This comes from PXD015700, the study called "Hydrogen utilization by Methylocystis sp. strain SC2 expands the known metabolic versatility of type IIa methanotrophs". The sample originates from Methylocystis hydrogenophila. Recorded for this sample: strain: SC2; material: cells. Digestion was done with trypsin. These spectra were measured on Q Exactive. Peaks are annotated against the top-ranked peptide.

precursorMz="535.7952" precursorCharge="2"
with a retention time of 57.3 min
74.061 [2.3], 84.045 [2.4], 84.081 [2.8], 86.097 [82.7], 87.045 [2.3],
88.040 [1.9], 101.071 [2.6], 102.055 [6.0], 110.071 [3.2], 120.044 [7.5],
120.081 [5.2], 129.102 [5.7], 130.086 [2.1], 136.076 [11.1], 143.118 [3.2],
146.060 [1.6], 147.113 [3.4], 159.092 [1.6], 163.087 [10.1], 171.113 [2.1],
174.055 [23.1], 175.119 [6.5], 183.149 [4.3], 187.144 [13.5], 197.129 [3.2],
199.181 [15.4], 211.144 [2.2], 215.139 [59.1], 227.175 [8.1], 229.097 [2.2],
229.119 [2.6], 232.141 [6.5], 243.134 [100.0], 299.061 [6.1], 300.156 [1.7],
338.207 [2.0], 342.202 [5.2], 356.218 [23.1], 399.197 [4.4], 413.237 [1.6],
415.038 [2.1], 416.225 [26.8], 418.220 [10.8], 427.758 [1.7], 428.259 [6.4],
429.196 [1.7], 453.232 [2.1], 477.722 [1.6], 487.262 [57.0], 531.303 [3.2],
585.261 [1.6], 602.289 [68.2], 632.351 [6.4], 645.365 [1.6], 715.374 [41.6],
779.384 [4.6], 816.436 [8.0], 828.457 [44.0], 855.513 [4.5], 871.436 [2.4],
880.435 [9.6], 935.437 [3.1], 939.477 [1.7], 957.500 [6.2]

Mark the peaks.
84.045: Imm-E-H2O, 86.097: Imm-L/I, 88.040: Imm-D, 102.055: Imm-E, 175.119: y1, 199.181: int LL-CO, 215.139: a2, 227.175: int LL, 229.119: int LD, 232.141: y2, 243.134: b2, 300.156: int LDA, 338.207: b3-H2O, 342.202: int LLD, 356.218: b3, 399.197: y4-NH3, 413.237: int LLDA, 416.225: y4, 487.262: y5, 585.261: y6-NH3, 602.289: y6, 715.374: y7, 828.457: y8, 957.500: y9

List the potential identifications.
LELLDAPSGR (prob. 99%)